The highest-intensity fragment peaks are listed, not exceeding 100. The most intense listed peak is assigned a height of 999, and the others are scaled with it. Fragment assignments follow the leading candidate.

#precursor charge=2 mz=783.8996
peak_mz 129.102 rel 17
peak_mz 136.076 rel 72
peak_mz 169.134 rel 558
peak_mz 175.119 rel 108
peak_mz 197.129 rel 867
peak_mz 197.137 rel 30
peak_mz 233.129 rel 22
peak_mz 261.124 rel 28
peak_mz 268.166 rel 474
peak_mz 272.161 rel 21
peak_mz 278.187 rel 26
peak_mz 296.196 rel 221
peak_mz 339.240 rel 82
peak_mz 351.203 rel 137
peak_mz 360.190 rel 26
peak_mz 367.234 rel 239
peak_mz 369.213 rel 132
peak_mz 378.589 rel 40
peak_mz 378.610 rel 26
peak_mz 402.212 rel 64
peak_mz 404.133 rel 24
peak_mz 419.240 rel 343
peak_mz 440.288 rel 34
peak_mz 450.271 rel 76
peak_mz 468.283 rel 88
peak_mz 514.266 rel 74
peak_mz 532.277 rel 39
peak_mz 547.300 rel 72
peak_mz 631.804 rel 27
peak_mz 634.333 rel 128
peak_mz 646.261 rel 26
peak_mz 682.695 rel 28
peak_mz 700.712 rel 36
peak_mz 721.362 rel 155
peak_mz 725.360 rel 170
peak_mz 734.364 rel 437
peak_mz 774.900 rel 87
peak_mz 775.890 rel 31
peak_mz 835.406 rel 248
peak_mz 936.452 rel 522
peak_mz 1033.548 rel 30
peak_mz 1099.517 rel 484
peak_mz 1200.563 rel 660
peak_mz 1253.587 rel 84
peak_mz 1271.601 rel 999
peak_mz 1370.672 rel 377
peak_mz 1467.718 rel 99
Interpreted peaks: {"y(1) +R": 175.119, "y(3) +PF": 419.240, "y(4) +Q": 547.300, "y(5) +S": 634.333, "y(6) +S": 721.362, "y(7) +N": 835.406, "y(8) +T": 936.452, "y(9) +Y": 1099.517, "y(10) +T": 1200.563, "y(11) +A": 1271.601, "y(12) +V": 1370.672, "y(13) +P": 1467.718, "y(13) 2+": 734.364, "b(2) +VP": 197.129, "b(3) +V": 296.196, "b(4) +A": 367.234, "b(5) +T": 468.283, "y(3)-NH3": 402.212, "y(11)-H2O": 1253.587, "y(13)-H2O 2+": 725.360, "b(3)-H2O": 278.187, "b(5)-H2O": 450.271, "a(2)": 169.134, "a(4)": 339.240, "a(5)": 440.288, "precursor-H2O 2+": 774.900, "internal-PVA": 268.166, "internal-VAT": 272.161, "internal-PVAT": 369.213, "internal-PVATY": 532.277, "immonium Y": 136.076}
Best match: VPVATYTNSSQPFR (0.99)
Precursor error: +0.5 ppm
Explained intensity: 93%
Cleavages seen: 12 of 13
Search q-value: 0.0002
Source protein: DNA polymerase delta subunit 2 (POLD2, P49005)
Location: 27-40
Species: Homo sapiens
Observed mass: 1565.785 Da
Order not shown by the fragments: P12-F13

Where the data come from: The sample is from Homo sapiens. LX-2 cells or lysates labeled with DP-PT probe (±DP competitor), UV 365 nm crosslinking, click chemistry with biotin-PEG4-azide, streptavidin pull-down, SDS-PAGE, in-gel digestion, nanoLC-MS/MS on Q Exactive Plus. The sample: strain: LX-2; material: hepatic stellate cell lysate (in vitro labeling); comparison: 10 µM DP-PT probe versus no-probe control. The digestion used trypsin. Fragmented using HCD.